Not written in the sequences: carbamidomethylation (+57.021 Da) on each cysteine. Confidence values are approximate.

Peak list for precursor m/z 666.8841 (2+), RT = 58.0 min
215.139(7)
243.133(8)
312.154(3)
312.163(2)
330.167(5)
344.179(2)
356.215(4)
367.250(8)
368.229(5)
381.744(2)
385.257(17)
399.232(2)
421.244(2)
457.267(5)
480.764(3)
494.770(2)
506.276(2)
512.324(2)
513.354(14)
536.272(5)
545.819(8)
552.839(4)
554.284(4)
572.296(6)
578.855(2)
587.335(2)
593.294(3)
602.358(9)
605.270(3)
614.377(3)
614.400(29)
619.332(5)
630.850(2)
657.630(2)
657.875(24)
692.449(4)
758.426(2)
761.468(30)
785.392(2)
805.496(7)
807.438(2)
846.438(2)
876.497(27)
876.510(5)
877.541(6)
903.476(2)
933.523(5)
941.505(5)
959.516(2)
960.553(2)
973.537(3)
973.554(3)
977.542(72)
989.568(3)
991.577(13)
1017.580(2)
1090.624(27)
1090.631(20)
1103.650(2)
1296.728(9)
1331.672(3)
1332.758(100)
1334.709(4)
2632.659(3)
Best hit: ELLTDFTKPLR
Estimated probability: 0.99
Could also be: none close
Modified residues: none | Formula: C61H101N15O18 | Backbone bonds with an ion: 8 of 10 | Residues whose order the peaks leave open: P9-R11
Fragment annotation: a2 at 215.139 | b2 at 243.133 | internal-LTD-H2O at 312.154 | internal-LTD at 330.167 | b3 at 356.215 | y3-NH3 at 368.229 | y3 at 385.257 | b4 at 457.267 | y8-NH3++ at 480.764 | y4 at 513.354 | y9++ at 545.819 | b5-H2O at 554.284 | b5 at 572.296 | y10++ at 602.358 | y5 at 614.400 | prec-H2O++ at 657.875 | y6 at 761.468 | y7 at 876.497 | y8 at 977.542 | y9 at 1090.624 | prec at 1332.758

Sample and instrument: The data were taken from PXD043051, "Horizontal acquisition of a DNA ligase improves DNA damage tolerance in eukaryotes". Origin (species): Adineta vaga. Recorded for this sample: material: whole animal soluble protein extract. Enzyme used for proteolysis: trypsin. Acquisition was done on timsTOF Pro.